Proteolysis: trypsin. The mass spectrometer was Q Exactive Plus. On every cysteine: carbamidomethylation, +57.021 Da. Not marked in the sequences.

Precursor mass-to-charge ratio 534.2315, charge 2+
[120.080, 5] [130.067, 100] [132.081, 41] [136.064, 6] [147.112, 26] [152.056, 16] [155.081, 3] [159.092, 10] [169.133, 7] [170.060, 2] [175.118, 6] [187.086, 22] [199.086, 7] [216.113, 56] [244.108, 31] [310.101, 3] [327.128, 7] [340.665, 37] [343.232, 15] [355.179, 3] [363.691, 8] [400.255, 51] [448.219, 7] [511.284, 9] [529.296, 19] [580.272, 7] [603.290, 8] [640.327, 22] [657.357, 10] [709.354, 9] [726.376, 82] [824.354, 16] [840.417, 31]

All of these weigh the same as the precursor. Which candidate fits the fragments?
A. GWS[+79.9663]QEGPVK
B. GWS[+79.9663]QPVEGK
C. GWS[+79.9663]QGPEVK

(A)
How many b and y ions does each candidate match? 7 for A, 5 for B and 5 for C.

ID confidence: very strong
Assigned peaks:
147.112: y1+
155.081: internal-GP
159.092: Imm-W
216.113: a2+
244.108: b2+
343.232: y3+
363.691: y7-H3PO4++
400.255: y4+
511.284: y5-H2O+
529.296: y5+
640.327: y6-NH3+
657.357: y6+
726.376: y7-H3PO4+
824.354: y7+